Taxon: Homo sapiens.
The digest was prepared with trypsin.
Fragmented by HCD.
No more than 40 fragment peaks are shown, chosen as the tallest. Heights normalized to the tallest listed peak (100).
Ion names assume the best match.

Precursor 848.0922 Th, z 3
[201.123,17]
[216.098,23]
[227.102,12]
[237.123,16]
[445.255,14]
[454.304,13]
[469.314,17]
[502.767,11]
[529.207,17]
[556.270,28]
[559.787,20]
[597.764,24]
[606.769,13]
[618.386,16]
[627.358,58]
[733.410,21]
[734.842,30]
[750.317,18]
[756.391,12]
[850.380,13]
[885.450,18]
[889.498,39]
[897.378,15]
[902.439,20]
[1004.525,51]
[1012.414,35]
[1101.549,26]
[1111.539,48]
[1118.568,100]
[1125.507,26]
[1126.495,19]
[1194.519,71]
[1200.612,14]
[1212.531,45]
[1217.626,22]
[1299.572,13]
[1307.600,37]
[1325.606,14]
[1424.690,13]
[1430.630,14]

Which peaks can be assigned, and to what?
618.39 (y5); 733.41 (y6 +D); 889.50 (y8 +GV); 445.26 (y8^2); 1004.53 (y9 +N[Deamidated]); 502.77 (y9^2); 1118.57 (y10 +N); 559.79 (y10^2); 1217.63 (y11 +V); 216.10 (b2 +SQ); 750.32 (b6); 897.38 (b7 +F); 1012.41 (b8 +D); 1125.51 (b9 +L); 1212.53 (b10 +S); 606.77 (b10^2); 1325.61 (b11 +L); 1424.69 (b12 +V); 1101.55 (y10-NH3); 1200.61 (y11-NH3); 1194.52 (b10-H2O); 597.76 (b10-H2O^2); 1307.60 (b11-H2O); 201.12 (internal LS)

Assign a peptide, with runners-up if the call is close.
SQYAHYFDLSLVNN[Deamidated]GVDETLKK - 0.99

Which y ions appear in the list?
y5, y6, y8, y9, y10 and y11.

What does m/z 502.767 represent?
The m/z 502.767 peak is y9^2, meaning the last 9 residues (NGVDETLKK), charge 2+.

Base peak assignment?
mz=1118.568; ion=y10; description=the last 10 residues (NNGVDETLKK), charge 1+

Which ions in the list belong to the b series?
b2, b6, b7, b8, b9, b10, b11 and b12.